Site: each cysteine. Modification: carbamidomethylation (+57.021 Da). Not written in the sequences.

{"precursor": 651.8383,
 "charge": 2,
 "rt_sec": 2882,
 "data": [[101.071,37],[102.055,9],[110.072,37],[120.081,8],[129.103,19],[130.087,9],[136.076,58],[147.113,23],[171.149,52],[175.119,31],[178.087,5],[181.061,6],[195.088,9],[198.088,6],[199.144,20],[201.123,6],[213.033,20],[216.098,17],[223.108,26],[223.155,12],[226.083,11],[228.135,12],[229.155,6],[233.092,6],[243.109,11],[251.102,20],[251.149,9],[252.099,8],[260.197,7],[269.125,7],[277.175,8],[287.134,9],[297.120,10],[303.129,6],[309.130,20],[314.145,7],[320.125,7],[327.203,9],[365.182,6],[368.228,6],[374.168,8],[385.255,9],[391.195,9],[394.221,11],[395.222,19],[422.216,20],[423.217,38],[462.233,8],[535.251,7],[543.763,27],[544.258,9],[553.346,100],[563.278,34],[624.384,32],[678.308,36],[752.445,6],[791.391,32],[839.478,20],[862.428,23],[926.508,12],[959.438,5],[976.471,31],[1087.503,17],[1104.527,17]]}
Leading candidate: VVQNALDTASER
Match confidence: 99%
Modifications: none; Calculated monoisotopic mass: 1301.6575 Da; Backbone bonds with an ion: 9 of 11; Measured neutral mass: 1301.662 Da
Matched peaks: imm. Q at 101.071 | imm. E at 102.055 | a2+ at 171.149 | y1+ at 175.119 | b2+ at 199.144 | y2-NH3+ at 287.134 | int(QNA) at 314.145 | b3+ at 327.203 | y3-NH3+ at 374.168 | y3+ at 391.195 | y4+ at 462.233 | y10-H2O++ at 543.763 | y10-NH3++ at 544.258 | y5+ at 563.278 | y6+ at 678.308 | y7+ at 791.391 | y8+ at 862.428 | y9-NH3+ at 959.438 | y9+ at 976.471 | y10-NH3+ at 1087.503 | y10+ at 1104.527

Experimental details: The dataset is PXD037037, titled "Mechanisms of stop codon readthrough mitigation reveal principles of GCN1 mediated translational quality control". The study covers Caenorhabditis elegans and Homo sapiens. The digesting enzyme was trypsin. Setup: Q Exactive HF, HCD.